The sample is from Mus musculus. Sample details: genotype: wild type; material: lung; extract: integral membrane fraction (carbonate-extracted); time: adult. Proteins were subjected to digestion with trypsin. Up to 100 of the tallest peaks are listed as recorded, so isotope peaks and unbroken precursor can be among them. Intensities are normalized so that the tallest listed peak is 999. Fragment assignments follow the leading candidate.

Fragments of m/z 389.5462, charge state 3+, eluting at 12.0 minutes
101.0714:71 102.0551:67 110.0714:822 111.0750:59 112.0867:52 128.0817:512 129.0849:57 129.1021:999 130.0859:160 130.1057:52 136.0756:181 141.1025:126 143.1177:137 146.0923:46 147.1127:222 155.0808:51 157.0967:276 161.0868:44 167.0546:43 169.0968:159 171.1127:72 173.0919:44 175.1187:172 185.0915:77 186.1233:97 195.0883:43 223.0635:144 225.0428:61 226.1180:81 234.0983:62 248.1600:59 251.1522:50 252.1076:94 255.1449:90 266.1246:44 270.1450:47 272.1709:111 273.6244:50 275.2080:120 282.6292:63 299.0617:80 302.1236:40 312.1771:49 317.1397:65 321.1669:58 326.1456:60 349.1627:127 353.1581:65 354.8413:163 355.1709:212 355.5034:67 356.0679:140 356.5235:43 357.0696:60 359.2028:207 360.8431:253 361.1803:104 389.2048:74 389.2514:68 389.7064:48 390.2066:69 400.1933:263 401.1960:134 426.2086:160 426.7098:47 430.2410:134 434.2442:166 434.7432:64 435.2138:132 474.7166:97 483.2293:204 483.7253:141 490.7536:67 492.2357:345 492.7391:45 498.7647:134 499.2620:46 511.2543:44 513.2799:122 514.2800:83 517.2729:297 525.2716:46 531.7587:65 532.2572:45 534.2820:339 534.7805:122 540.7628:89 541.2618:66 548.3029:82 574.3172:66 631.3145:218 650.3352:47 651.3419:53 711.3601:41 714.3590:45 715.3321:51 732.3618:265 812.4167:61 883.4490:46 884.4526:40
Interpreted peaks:
  101.0714 Imm-Q
  102.0551 Imm-E
  110.0714 Imm-H
  111.0750 Imm-H 13C
  112.0867 Imm-R-17
  129.1021 y1-18
  130.0859 y1-17
  130.1057 y1-18 13C
  143.1177 a2
  147.1127 y1
  171.1127 b2
  248.1600 y2
  356.5235 y9(3+)
  434.2442 y7(2+)
  434.7432 y7(2+) 13C
  498.7647 y8(2+)
  499.2620 y8(2+) 13C
  534.2820 y9(2+)
  534.7805 y9(2+) 13C
  574.3172 y5
Best match: VAEHRPQTTK
Chance of being right: 99%
Mods: none
Formula: C49H83N17O16
Calculated mass: 1165.6204 Da
Mass error: -3.1 ppm
Matched intensity: 31%
Bond coverage: 6 of 9
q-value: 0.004
Residues the ladder does not order: H4-R5, P6-T8